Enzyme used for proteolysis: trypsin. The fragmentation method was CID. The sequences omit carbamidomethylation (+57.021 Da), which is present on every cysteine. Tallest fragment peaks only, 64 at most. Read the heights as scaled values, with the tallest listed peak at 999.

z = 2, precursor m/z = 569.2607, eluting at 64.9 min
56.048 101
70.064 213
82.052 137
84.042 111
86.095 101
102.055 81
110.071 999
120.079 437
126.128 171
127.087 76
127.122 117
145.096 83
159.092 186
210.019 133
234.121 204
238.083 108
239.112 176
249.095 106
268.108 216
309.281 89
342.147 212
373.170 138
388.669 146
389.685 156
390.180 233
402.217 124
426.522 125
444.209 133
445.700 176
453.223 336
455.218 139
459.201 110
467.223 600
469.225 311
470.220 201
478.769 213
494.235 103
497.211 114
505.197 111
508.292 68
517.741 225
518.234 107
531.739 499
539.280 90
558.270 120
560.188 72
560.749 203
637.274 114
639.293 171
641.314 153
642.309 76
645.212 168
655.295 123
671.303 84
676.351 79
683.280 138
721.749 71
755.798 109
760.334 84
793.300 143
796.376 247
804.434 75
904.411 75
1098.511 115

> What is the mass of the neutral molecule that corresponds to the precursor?
The neutral mass is 1136.507 Da, from (m/z − 1.00728) × 2.

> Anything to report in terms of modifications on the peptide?
Yes: cyclisation to pyroglutamate on the N-terminus.

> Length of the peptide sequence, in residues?
9 amino acid residues.

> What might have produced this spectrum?
(-17.03)-QTFHWLHEG 99%

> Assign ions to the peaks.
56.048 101 unassigned
70.064 213 unassigned
82.052 137 unassigned
84.042 111 unassigned
86.095 101 imm. L/I
102.055 81 imm. E
110.071 999 imm. H
120.079 437 imm. F
126.128 171 unassigned
127.087 76 unassigned
127.122 117 unassigned
145.096 83 unassigned
159.092 186 imm. W
210.019 133 unassigned
234.121 204 unassigned
238.083 108 unassigned
239.112 176 unassigned
249.095 106 unassigned
268.108 216 unassigned
309.281 89 unassigned
342.147 212 y3
373.170 138 unassigned
388.669 146 unassigned
389.685 156 y6^2
390.180 233 b6-17^2
402.217 124 unassigned
426.522 125 unassigned
444.209 133 unassigned
445.700 176 unassigned
453.223 336 unassigned
455.218 139 y4
459.201 110 unassigned
467.223 600 b7^2
469.225 311 unassigned
470.220 201 unassigned
478.769 213 unassigned
494.235 103 unassigned
497.211 114 b4
505.197 111 unassigned
508.292 68 unassigned
517.741 225 unassigned
518.234 107 unassigned
531.739 499 b8^2
539.280 90 unassigned
558.270 120 unassigned
560.188 72 unassigned
560.749 203 precursor-17^2
637.274 114 unassigned
639.293 171 unassigned
641.314 153 y5
642.309 76 unassigned
645.212 168 unassigned
655.295 123 a5
671.303 84 unassigned
676.351 79 unassigned
683.280 138 b5
721.749 71 unassigned
755.798 109 unassigned
760.334 84 unassigned
793.300 143 unassigned
796.376 247 b6
804.434 75 unassigned
904.411 75 unassigned
1098.511 115 unassigned

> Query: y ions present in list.
y3, y4, y5 and y6.

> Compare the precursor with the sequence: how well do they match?
The m/z calculates to 569.2592, so the error is +2.6 ppm.

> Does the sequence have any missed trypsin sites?
Count: 0.